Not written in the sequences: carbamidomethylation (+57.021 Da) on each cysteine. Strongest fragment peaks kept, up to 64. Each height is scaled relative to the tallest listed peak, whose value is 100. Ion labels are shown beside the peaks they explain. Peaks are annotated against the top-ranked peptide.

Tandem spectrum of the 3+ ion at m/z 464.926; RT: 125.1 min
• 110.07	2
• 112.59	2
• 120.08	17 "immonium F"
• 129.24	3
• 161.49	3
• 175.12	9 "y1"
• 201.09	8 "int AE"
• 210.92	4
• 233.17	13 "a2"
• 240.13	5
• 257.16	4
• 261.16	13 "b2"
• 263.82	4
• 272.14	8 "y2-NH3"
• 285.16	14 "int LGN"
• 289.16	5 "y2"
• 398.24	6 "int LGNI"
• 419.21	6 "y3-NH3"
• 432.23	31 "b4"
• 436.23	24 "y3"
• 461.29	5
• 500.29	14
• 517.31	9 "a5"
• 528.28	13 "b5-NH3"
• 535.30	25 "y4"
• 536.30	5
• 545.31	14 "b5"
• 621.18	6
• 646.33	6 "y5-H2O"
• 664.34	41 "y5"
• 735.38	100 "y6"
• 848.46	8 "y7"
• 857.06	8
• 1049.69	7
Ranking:
1) FLGNIIAEVFNR (near certain, 99%)
Molecular formula: C65H101N17O17
Calculated mass: 1391.7561 Da
Backbone bonds with an ion: 9 of 11
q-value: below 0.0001

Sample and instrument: The material is from Staphylococcus aureus. Protease used: trypsin. Which instrument? Orbitrap Fusion Lumos.